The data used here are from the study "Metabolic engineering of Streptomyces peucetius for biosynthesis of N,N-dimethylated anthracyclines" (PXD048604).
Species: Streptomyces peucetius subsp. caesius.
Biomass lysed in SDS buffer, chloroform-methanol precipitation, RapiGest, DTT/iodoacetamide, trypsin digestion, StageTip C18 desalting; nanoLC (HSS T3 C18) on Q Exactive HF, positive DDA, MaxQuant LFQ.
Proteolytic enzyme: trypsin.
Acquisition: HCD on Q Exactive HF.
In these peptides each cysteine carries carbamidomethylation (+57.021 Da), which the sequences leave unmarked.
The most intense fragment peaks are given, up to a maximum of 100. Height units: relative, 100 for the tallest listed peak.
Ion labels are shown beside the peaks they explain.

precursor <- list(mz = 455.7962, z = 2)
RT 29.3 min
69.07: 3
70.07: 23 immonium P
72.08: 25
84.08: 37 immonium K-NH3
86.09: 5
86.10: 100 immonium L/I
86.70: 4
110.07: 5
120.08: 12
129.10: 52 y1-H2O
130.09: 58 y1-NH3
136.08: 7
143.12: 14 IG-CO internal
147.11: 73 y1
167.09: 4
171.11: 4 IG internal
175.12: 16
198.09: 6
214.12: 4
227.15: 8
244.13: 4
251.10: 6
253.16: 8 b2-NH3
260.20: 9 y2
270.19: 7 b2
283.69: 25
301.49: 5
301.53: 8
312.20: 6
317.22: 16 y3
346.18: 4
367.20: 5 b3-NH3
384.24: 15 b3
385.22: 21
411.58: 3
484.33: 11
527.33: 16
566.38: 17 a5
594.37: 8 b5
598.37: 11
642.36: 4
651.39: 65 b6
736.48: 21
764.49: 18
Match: IRNPIGIK (prob. 99%)
Modifications: none; Precursor error: +2.0 ppm; Intensity explained: 66%; Bond coverage: 5 of 7; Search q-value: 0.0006; Observed mass: 909.578 Da